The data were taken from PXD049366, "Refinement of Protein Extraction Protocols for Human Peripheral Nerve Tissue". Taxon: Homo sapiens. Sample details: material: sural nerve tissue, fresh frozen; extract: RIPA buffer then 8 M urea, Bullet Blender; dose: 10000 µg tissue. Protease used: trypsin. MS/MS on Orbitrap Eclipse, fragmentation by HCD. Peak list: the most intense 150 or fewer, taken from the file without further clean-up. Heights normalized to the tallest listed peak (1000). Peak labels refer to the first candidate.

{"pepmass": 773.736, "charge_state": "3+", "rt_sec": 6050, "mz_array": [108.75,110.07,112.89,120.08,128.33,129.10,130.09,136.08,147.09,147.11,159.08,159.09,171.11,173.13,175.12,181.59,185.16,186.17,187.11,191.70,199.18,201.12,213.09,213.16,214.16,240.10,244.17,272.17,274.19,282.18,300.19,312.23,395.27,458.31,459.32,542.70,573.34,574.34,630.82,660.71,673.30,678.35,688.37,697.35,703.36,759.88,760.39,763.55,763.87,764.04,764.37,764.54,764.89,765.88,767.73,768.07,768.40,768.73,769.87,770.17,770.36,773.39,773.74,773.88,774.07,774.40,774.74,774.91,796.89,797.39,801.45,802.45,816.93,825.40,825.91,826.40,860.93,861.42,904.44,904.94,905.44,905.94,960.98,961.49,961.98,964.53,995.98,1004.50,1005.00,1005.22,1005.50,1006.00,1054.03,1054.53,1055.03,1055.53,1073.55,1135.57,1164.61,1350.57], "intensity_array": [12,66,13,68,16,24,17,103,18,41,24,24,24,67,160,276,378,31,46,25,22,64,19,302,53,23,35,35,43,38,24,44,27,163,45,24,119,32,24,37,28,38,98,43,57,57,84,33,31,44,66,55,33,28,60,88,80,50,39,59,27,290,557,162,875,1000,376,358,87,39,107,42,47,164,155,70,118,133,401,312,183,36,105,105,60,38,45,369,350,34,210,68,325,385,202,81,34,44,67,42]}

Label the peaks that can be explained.
175.12 y1 +R
274.19 y2 +V
458.31 y4 +AL
573.34 y5 +D
688.37 y6 +D
801.45 y7 +L
964.53 y8 +Y
1135.57 y10 +GN
796.89 y14^2+
825.40 y15^2+ +G
860.93 y16^2+ +A
904.44 y17^2+ +S
960.98 y18^2+ +L
1004.50 y19^2+ +S
1054.03 y20^2+ +V
213.16 b2 +VL
312.23 b3 +V
678.35 b14^2+
759.88 b15^2+ +Y
995.98 y19-17^2+
185.16 a2
767.73 prec-18^3+
773.74 prec^3+
159.08 SA internal
173.13 SL-28 internal
187.11 VS internal
201.12 SL internal
282.18 LVS-18 internal
300.19 LVS internal
136.08 imm Y
186.17 a2 iso1
214.16 b2 iso1
459.32 y4 iso1
760.39 b15^2+ iso1
774.07 prec^3+ iso1
797.39 y14^2+ iso1
802.45 y7 iso1
825.91 y15^2+ iso1
861.42 y16^2+ iso1
904.94 y17^2+ iso1
905.44 y17^2+ iso2
905.94 y17^2+ iso3
961.49 y18^2+ iso1
961.98 y18^2+ iso2
1005.00 y19^2+ iso1
1005.50 y19^2+ iso2
1006.00 y19^2+ iso3
1054.53 y20^2+ iso1
1055.03 y20^2+ iso2
1055.53 y20^2+ iso3

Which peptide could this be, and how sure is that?
VLVSLSAGGRDEGNYLDDALVR [99%]